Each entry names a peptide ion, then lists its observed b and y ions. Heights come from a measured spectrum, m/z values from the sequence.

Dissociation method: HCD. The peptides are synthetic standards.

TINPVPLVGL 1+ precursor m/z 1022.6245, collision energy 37
  735.4399  50 <b7>
  525.3031  40 <b5>
  498.3286  610 <y5>
  426.2347  350 <b4>
  401.2758  90 <y4>
  329.1819  1000 <b3>
  288.1918  380 <y3>
  215.1390  780 <b2>
  189.1234  230 <y2>
  132.1019  80 <y1>

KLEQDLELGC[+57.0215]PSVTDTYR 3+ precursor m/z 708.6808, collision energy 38
  1186.5773  30 <b10>
  1155.5099  60 <y10>
  1098.4884  40 <y9>
  1026.5466  80 <b9>
  969.5251  60 <b8>
  938.4578  1000 <y8>
  856.4411  380 <b7>
  843.4062  50 <b15^2>
  841.4050  460 <y7>
  754.3730  290 <y6>
  727.3985  120 <b6>
  655.3046  440 <y5>
  614.3144  190 <b5>
  554.2569  130 <y4>
  499.2875  40 <b4>
  469.7325  90 <y8^2>
  439.2299  460 <y3>
  371.2289  50 <b3>
  338.1823  60 <y2>
  242.1863  30 <b2>
  175.1190  190 <y1>

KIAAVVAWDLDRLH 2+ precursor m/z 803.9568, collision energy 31
  1478.8114  80 <y13>
  1451.8369  80 <b13>
  1365.7274  490 <y12>
  1338.7528  40 <b12>
  1294.6902  290 <y11>
  1223.6531  440 <y10>
  1182.6517  50 <b11>
  1124.5847  1000 <y9>
  1025.5164  1000 <y8>
  954.4792  700 <y7>
  839.5138  60 <b8>
  768.3999  370 <y6>
  739.9094  50 <y13^2>
  726.4221  60 <b13^2>
  683.3673  220 <y12^2>
  669.8801  60 <b12^2>
  647.8488  30 <y11^2>
  612.3302  20 <y10^2>
  582.3973  310 <b6>
  562.7960  40 <y9^2>
  540.2889  100 <y4>
  513.2618  20 <y8^2>
  483.3289  500 <b5>
  425.2619  340 <y3>
  384.2605  220 <b4>
  313.2234  200 <b3>
  269.1608  80 <y2>
  242.1863  110 <b2>
  156.0768  510 <y1>

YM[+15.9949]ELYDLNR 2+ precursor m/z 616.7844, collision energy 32
  1069.4983  70 <y8>
  922.4629  1000 <y7>
  793.4203  440 <y6>
  680.3362  600 <y5>
  553.2327  40 <b4>
  535.2527  40 <y8^2>
  517.2729  210 <y4>
  440.1486  230 <b3>
  402.2459  290 <y3>
  311.1060  290 <b2>
  289.1619  50 <y2>
  175.1190  80 <y1>